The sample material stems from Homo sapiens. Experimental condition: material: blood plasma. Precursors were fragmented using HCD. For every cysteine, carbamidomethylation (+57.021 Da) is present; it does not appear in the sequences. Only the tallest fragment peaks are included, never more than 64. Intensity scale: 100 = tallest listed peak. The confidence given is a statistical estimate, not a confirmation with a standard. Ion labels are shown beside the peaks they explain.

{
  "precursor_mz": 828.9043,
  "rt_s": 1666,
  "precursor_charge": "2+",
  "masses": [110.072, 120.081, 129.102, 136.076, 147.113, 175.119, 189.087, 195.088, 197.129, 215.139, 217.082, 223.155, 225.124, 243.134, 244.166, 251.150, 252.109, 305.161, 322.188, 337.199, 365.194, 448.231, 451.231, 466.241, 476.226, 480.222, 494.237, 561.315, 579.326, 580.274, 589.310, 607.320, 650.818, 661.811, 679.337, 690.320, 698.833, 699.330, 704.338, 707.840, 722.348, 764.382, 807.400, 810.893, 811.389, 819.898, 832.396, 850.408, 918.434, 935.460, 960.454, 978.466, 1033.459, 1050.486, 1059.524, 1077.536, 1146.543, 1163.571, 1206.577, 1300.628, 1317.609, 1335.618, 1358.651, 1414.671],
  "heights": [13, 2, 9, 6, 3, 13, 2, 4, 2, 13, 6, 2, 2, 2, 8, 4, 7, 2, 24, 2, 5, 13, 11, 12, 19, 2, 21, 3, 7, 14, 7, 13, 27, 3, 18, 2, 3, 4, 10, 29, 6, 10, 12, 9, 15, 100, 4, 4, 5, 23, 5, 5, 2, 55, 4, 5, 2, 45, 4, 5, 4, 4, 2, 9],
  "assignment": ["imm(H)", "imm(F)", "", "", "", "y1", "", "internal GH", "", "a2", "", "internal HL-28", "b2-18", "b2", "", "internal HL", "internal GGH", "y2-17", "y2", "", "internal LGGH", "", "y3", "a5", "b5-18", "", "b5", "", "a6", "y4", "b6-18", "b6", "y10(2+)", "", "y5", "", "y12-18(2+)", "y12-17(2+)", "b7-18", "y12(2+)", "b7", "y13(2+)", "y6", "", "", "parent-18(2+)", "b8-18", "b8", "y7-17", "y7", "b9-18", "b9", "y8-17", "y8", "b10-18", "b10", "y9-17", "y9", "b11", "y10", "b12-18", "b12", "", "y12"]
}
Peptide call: ELGGHLDQQVEEFR
Confidence: 0.99
PTMs: none
Chemical formula: C71H109N21O25
Calculated monoisotopic mass: 1655.7903 Da
Precursor mass error: +2.2 ppm
Bonds covered: 12 of 13
Protein match: Apolipoprotein A-IV (APOA4, P06727)
Protein positions: 291-304
Species: Homo sapiens
Neutral mass: 1655.794 Da